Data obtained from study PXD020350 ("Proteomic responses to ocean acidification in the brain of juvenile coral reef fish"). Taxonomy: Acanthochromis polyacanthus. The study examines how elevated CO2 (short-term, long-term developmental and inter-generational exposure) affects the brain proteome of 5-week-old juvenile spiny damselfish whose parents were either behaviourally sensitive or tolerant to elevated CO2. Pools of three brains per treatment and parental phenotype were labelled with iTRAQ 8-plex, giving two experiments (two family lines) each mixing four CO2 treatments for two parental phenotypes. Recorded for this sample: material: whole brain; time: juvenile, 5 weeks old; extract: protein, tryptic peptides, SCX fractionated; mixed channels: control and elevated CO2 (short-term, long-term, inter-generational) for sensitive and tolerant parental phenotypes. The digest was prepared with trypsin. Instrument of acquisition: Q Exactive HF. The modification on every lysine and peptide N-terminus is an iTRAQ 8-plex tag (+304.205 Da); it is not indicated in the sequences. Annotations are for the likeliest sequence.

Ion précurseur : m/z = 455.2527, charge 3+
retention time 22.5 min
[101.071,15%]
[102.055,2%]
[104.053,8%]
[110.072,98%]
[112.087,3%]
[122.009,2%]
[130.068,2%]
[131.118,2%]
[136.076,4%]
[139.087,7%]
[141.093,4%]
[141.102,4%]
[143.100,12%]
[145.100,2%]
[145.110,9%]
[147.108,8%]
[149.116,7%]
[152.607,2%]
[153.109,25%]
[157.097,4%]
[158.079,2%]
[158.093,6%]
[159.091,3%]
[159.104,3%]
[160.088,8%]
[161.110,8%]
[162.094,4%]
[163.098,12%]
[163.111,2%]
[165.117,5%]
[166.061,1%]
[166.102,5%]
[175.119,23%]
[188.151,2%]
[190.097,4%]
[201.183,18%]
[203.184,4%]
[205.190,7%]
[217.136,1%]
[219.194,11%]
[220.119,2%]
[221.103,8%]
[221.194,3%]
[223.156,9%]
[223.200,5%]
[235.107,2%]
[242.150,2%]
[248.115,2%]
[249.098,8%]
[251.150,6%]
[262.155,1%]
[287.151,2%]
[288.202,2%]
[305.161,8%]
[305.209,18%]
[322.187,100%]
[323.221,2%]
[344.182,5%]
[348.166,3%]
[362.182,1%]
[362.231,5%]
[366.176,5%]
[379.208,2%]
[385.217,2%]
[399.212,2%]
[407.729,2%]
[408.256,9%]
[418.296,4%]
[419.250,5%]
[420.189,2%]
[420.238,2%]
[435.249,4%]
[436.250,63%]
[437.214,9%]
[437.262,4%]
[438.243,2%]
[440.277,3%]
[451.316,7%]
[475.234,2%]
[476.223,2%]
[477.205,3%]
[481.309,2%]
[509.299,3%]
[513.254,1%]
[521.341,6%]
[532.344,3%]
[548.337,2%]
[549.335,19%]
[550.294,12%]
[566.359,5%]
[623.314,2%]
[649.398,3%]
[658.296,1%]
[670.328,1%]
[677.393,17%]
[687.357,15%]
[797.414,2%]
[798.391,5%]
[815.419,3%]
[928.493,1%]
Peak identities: 175.119 y1, 322.187 y2, 437.214 y3, 550.294 y4, 687.357 y5, 344.182 y5^2, 815.419 y6, 928.493 y7, 436.250 b1, 549.335 b2, 677.393 b3, 407.729 b4^2, 158.093 y1-NH3, 305.161 y2-NH3, 420.189 y3-NH3, 670.328 y5-NH3, 798.391 y6-NH3, 399.212 b4-NH3^2, 408.256 a1, 521.341 a2, 649.398 a3, 223.156 HI-CO internal, 242.150 LQ internal, 251.150 HI internal, 366.176 HID internal, 379.208 LQH internal, 101.071 immonium Q, 104.053 immonium M, 110.072 immonium H, 112.087 immonium R-NH3, 305.209 whole tag
Candidate peptides:
  MLQHIDFR, 99%
Modified residues: only the fixed ones
Intensity explained: 61%
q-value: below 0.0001
Order not shown by the fragments: none